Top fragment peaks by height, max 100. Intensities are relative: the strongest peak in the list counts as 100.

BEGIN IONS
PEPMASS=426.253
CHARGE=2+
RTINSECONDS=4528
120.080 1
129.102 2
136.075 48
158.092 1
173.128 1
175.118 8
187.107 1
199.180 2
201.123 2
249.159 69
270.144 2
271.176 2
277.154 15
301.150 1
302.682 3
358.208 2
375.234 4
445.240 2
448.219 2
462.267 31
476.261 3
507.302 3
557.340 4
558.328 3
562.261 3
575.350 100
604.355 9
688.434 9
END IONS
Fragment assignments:
- 175.118: y1
- 375.234: y3
- 462.267: y4
- 575.350: y5
- 688.434: y6
- 277.154: b2
- 158.092: y1-NH3
- 271.176: y2-NH3
- 358.208: y3-NH3
- 445.240: y4-NH3
- 557.340: y5-H2O
- 558.328: y5-NH3
- 249.159: a2
- 173.128: int. IS-CO
- 201.123: int. IS
- 136.075: imm(Y)
Top candidate: YIISSLR 0.99
Chemical formula: C39H66N10O11; Matched intensity: 90%; Bonds covered: 5 of 6; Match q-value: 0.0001; Neutral mass: 850.491 Da; Order not shown by the fragments: S5-L6

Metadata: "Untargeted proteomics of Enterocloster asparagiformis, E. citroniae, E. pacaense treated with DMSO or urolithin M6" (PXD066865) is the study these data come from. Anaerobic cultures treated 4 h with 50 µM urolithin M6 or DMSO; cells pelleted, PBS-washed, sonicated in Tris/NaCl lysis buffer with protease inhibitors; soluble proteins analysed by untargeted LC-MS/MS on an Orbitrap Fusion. Sample details: material: cell lysate; treatment: vehicle (DMSO); time: 4 h. Digestion of the proteins employed trypsin. Run on Orbitrap Fusion.